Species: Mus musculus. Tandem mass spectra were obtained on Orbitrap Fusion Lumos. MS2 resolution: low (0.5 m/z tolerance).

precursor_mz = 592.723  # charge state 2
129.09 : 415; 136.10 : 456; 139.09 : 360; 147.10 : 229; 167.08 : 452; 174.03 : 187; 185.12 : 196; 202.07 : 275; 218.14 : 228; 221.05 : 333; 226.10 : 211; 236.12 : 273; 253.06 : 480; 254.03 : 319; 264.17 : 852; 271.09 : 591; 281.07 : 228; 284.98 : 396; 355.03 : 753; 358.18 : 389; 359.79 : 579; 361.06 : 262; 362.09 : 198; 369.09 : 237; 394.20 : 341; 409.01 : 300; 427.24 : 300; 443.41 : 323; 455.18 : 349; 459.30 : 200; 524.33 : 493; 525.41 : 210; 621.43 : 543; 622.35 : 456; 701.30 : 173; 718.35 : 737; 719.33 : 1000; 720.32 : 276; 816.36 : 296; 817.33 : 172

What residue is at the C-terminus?
K (lysine).

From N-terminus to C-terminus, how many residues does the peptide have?
Its length is 10 residues.

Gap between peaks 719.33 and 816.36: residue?
The difference is 97.03, which corresponds to proline (P), residue mass 97.05.

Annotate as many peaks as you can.
y1 147.10, y3 358.18, y6 719.33, y7 816.36, y7 2+ 409.01, b2 202.07, b3 369.09, y1-H2O 129.09, y4-H3PO4 427.24, y5-H3PO4 524.33, y6-H3PO4 621.43, y6-H2O 701.30, y7-H3PO4 718.35, y8-H3PO4 2+ 443.41, b2-NH3 185.12, b3-H3PO4 271.09, a2 174.03, y6 iso1 720.32, y7 iso1 817.33

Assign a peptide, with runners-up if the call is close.
NSS[+79.9663]PPPS[+79.9663]PNK (prob. 90%) or NS[+79.9663]SPPPS[+79.9663]PNK (prob. 5%)